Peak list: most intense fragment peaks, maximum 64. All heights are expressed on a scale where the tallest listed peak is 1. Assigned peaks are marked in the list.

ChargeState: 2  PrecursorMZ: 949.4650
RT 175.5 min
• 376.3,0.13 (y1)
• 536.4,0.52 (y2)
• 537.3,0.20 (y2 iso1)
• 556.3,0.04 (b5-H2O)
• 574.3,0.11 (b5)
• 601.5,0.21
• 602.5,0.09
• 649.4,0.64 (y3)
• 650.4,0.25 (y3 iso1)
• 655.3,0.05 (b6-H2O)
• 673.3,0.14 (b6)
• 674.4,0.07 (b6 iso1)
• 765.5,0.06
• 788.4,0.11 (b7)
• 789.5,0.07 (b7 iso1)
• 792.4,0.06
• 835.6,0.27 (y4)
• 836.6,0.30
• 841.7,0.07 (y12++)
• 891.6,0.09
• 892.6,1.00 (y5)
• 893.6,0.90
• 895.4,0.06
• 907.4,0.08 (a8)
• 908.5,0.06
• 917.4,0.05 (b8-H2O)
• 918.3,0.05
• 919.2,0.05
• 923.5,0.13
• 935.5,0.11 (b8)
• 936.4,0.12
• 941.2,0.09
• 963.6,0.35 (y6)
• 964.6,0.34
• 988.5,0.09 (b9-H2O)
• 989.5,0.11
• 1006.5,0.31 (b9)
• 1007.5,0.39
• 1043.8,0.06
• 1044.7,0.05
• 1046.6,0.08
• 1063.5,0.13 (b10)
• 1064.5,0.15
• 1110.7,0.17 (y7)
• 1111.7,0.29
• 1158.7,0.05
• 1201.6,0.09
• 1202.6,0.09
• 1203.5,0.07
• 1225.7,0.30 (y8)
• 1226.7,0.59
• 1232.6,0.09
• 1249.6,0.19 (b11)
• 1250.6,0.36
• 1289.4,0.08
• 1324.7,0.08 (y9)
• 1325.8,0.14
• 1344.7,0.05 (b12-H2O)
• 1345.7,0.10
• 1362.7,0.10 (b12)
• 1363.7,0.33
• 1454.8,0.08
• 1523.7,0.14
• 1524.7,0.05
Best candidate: SEVEEVDFAGWLC[Carbamidomethyl]K[TMT6plex]
Posterior probability: 0.99
Modifications: carbamidomethylation on C13 and a TMT 6/10/11-plex tag on K14; Chemical formula: C82[13C]4H129N18[15N]O27S; Theoretical neutral mass: 1896.9131 Da; Precursor error: +1.3 ppm; Share of listed intensity explained: 49%; Bond coverage: 10 of 13; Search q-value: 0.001; Protein match: Dual specificity mitogen-activated protein kinase kinase 2 (MAP2K2, P36507); Residues: 372-385; Neutral mass: 1896.915 Da

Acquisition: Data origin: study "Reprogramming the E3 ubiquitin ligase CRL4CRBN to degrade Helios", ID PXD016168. The sample originates from Homo sapiens. Sample conditions: run type: fraction series; strain: Jurkat; material: cells; health: T-cell acute lymphoblastic leukemia cell line; time: 4 hours; tmt channels: vehicle (DMSO) x3, ALV1 1 µM, ALV2 1 µM; fraction: 11. For digestion, trypsin was used. Instrument = Orbitrap Fusion Lumos; fragmentation = CID. The fragment scans are low resolution (about ±0.5 m/z).